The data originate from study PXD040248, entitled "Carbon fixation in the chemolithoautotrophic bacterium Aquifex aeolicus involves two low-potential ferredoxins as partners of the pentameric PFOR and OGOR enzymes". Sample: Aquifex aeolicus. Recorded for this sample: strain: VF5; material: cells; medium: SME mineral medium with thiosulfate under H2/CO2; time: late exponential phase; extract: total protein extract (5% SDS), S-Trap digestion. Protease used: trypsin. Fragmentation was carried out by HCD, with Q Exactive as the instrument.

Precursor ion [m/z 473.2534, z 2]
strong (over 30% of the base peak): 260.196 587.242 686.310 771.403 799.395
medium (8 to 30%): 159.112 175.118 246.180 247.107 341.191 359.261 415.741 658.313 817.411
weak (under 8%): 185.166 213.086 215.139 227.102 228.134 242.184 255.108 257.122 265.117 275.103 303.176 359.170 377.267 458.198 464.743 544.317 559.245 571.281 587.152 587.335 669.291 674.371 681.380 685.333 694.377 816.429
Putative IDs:
- DRGEEVLK - 0.99
Modified residues: none
Chemical formula: C39H68N12O15
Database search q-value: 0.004
From protein: Uncharacterized protein aq_616 (aq_616, O66868)
Taxon: Aquifex aeolicus
Neutral mass: 944.492 Da
Residues whose order the peaks leave open: G3-E4
Peak identities: 242.18 [y2-18]; 255.11 [b2-17]; 260.20 [y2]; 359.26 [y3]; 415.74 [y7^2]; 458.20 [b4]; 464.74 [p-17^2]; 559.25 [a5]; 587.24 [b5]; 658.31 [a6]; 674.37 [y6]; 686.31 [b6]; 771.40 [a7]; 799.40 [b7]